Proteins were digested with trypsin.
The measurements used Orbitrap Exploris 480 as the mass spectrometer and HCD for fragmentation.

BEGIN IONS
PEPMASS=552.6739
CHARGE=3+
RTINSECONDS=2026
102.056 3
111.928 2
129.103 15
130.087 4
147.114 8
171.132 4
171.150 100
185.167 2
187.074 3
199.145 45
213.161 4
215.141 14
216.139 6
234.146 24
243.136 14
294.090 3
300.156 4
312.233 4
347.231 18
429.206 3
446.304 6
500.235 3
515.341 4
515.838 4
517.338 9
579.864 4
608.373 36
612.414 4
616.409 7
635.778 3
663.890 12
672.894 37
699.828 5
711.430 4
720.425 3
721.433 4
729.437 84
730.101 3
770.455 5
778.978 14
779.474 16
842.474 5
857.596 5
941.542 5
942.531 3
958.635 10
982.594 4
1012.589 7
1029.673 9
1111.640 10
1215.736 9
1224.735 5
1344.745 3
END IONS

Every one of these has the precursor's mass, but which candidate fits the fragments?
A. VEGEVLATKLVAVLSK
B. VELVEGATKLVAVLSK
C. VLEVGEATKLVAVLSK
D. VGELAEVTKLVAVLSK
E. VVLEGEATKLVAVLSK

The answer is E. Counting the matched b and y ions gives 11 for A, 13 for B, 15 for C, 9 for D and 18 for E.

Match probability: 0.99
Fragment matches: 171.150: a2, 729.437: y14^2, 199.145: b2, 672.894: y13^2, 608.373: y12^2, 234.146: y2, 347.231: y3, 779.474: y15^2 isotope, 129.103: y1-H2O, 215.141: y4-NH3^2, 778.978: y15^2, 243.136: internal LE, 663.890: y13-H2O^2, 958.635: y9, 517.338: y5, 1029.673: y10, 1215.736: y12, 147.114: y1, 616.409: y6, 446.304: y4, 216.139: y2-H2O, 857.596: y8, 770.455: y15-NH3^2, 312.233: b3, 515.838: y10^2 isotope, 579.864: y11^2, 213.161: internal VL, 515.341: y10^2, 300.156: internal LEG, 130.087: y1-NH3, 102.056: imm E, 187.074: internal EG, 720.425: y14-H2O^2, 185.167: internal VL-CO